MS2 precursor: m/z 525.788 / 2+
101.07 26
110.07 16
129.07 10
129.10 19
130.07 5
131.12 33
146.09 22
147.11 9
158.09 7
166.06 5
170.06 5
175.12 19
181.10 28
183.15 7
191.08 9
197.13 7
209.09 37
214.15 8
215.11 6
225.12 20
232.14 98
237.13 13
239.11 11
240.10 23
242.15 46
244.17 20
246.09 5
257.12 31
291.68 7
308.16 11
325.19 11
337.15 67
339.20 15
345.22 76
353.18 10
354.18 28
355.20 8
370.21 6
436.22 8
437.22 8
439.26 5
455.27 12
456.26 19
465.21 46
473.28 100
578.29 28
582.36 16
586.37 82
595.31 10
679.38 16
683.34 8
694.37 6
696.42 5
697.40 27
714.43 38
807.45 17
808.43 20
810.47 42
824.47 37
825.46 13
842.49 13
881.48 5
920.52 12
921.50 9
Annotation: 175.12: y1 +R, 232.14: y2 +G, 345.22: y3 +I, 473.28: y4 +Q, 586.37: y5 +L, 714.43: y6 +Q, 842.49: y7 +Q, 209.09: b2 +(-17.03)-QP, 337.15: b3 +Q, 465.21: b4 +Q, 578.29: b5 +L, 158.09: y1-NH3, 215.11: y2-NH3, 455.27: y4-H2O, 456.26: y4-NH3, 697.40: y6-NH3, 825.46: y7-NH3, 191.08: b2-H2O, 181.10: a2, 437.22: a4, 214.15: internal-QL-CO, 242.15: internal-QL, 257.12: internal-QQ, 354.18: internal-PQQ, 370.21: internal-QQL, 101.07: immonium Q
Top candidate: (-17.03)-QPQQLQIGR (confident, 99%)
PTMs: cyclisation to pyroglutamate on the N-terminus
Calculated mass: 1049.5618 Da
Intensity explained: 63%
Cleavages seen: 7 of 8
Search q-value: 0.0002
From protein: RNA-binding protein, putative (Tb09.211.0560, Q38EA2)
Location: 55-63
Protein's organism: Trypanosoma brucei
Precursor neutral mass: 1049.561 Da
Residues whose order the peaks leave open: Q1-P2

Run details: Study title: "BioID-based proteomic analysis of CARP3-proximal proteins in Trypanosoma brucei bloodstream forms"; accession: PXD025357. In terms of species, the sample is from Trypanosoma brucei. Sample conditions: material: cells; time: bloodstream form. Peptides were generated by digestion with trypsin. Spectra were acquired on Q Exactive. Processing: isotope clusters collapsed and converted to charge 1; other peaks left as measured.